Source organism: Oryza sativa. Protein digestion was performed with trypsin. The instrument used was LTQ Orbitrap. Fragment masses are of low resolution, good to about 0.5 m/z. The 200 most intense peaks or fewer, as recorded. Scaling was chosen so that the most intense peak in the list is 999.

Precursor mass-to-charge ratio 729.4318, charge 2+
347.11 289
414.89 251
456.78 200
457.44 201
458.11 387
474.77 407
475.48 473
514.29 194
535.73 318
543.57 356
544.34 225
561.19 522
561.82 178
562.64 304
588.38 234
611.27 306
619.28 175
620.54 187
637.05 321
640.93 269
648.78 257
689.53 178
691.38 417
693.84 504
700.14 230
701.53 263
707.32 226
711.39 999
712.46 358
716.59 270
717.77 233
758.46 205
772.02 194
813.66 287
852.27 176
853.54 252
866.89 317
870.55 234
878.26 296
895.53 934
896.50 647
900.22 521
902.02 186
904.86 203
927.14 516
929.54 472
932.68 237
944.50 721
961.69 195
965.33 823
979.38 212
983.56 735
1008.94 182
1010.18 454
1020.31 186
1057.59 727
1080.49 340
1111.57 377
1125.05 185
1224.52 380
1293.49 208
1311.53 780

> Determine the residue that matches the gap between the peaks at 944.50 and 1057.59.
Gap of 113.09 observed, consistent with residue mass 113.08 for leucine or isoleucine (L/I).

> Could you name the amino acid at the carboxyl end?
K, lysine.

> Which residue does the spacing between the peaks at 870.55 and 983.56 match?
Gap of 113.01 observed, consistent with residue mass 113.08 for leucine or isoleucine (L/I).

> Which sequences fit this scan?
VTSLLDQLIQLSK
Chance of being right: 0.99

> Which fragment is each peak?
347.11 y3, 514.29 b5, 588.38 y5, 611.27 b6-H2O, 701.53 y6, 870.55 b8, 944.50 y8, 983.56 b9, 1057.59 y9, 1111.57 b10

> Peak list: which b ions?
b5, b8, b9 and b10.

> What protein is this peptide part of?
HEAT repeat, putative (Q53K35), residues 450 to 462; it is shared, with other genes numbering 2.